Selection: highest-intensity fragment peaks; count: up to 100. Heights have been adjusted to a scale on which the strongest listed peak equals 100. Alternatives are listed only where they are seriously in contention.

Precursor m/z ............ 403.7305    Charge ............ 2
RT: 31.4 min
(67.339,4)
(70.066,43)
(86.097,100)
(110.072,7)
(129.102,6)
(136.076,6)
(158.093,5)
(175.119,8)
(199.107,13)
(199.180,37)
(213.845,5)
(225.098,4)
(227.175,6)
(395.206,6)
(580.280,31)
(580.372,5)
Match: LLNAGYR - 0.85
Elemental formula: C36H59N11O10 | Calculated monoisotopic mass: 805.4446 Da | Explained intensity: 70% | Bond coverage: 3 of 6 | Neutral mass: 805.446 Da
Interpreted peaks:
m/z 86.097: imm L/I
m/z 136.076: imm Y
m/z 158.093: y1-NH3
m/z 175.119: y1
m/z 199.180: a2
m/z 227.175: b2
m/z 395.206: y3
m/z 580.280: y5

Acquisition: The sample under study is from Microbacterium sp. Sample conditions: strain: Viu2A. Cleaved with trypsin. Run on Q Exactive HF.